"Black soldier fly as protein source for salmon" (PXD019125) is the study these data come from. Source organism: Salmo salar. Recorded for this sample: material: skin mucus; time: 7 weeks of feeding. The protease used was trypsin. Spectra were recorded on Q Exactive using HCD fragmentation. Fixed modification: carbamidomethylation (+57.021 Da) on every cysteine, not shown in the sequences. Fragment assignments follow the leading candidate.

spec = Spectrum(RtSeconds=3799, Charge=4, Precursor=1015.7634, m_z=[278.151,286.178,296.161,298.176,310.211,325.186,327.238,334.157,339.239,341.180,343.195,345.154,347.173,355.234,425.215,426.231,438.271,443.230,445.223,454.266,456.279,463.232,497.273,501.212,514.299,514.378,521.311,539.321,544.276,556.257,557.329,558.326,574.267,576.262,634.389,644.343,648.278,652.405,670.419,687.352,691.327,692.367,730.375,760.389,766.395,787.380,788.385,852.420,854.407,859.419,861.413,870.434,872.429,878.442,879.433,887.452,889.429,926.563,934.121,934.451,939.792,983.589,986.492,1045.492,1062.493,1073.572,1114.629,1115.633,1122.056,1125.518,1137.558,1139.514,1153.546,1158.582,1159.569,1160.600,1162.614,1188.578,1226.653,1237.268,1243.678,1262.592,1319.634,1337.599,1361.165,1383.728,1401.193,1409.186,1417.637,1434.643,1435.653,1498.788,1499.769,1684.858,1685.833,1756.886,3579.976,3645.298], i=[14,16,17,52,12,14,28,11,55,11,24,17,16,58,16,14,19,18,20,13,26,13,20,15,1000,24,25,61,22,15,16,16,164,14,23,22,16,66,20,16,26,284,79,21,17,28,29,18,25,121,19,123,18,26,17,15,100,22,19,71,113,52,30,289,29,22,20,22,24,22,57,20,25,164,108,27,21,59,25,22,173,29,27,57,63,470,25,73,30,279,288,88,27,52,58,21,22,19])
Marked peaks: y4 at 514.299, y6 +TD at 730.375, y7 +E at 859.419, y8 +W at 1045.492, y9 +L at 1158.582, y11 +PK at 1383.728, y11(2+) at 692.367, y13 +WD at 1684.858, y14(2+) +A at 878.442, y18(2+) at 1137.558, y23(2+) at 1409.186, y23(3+) at 939.792, b4 at 355.234, b5 +T at 456.279, b6 +T at 557.329, b7 +I at 670.419, b9 +KQ at 926.563, b10 +G at 983.589, b11 +M at 1114.629, b12 +E at 1243.678, y4-NH3 at 497.273, b5-H2O at 438.271, b6-H2O at 539.321, b7-H2O at 652.405, b12-NH3 at 1226.653, b27-NH3(2+) at 1499.769, a4 at 327.238, internal PPT-H2O at 278.151, internal AIT at 286.178, internal PPT at 296.161, internal WF at 334.157, internal PKL at 339.239, internal DPK at 341.180, internal TGW at 345.154, internal FQA at 347.173, internal PPTF at 443.230, internal KQGM at 445.223, internal DPKL at 454.266, internal QAWD at 501.212, internal PPTFT at 544.276, b11 13C at 1115.633
Match: GIAITTIKQGMEPPTFTGWFQAWDPKLWETDPLER
ID confidence: 99%
Modifications: none
Share of listed intensity explained: 60%
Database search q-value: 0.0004
From protein: Macrophage-capping protein (LOC106560322, A0A1S3KJ37)
Protein positions: 682-716